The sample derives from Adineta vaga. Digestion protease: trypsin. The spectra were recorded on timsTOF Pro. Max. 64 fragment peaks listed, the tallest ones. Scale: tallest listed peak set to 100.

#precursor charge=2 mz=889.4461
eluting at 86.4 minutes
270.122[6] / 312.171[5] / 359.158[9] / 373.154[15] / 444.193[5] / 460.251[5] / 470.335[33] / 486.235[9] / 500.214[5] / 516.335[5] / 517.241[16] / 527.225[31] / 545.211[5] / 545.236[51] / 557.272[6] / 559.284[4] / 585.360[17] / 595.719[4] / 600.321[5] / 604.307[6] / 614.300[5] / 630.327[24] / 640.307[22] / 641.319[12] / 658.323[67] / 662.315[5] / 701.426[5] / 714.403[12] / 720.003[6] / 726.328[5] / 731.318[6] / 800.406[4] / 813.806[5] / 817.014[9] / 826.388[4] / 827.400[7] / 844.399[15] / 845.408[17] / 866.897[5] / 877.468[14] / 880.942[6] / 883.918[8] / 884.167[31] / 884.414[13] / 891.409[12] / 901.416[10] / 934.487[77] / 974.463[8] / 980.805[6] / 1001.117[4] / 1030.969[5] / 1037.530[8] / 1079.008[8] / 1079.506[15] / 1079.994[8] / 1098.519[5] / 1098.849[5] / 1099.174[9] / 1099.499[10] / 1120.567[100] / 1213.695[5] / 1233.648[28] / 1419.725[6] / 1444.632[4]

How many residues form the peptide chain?
Its length is 15 residues.

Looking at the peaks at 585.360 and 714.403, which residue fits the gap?
A gap of 129.043 fits glutamate (E), residue mass 129.043.

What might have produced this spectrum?
TAGEWIWGYEDPLLK - 99%

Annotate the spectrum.
470.335 (y4) | 585.360 (y5) | 714.403 (y6) | 877.468 (y7) | 934.487 (y8) | 1120.567 (y9) | 1233.648 (y10) | 1419.725 (y11) | 359.158 (b4) | 545.236 (b5) | 658.323 (b6) | 844.399 (b7) | 901.416 (b8) | 527.225 (b5-H2O) | 640.307 (b6-H2O) | 826.388 (b7-H2O) | 517.241 (a5) | 630.327 (a6) | 373.154 (int GEW) | 486.235 (int GEWI)

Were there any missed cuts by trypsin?
No.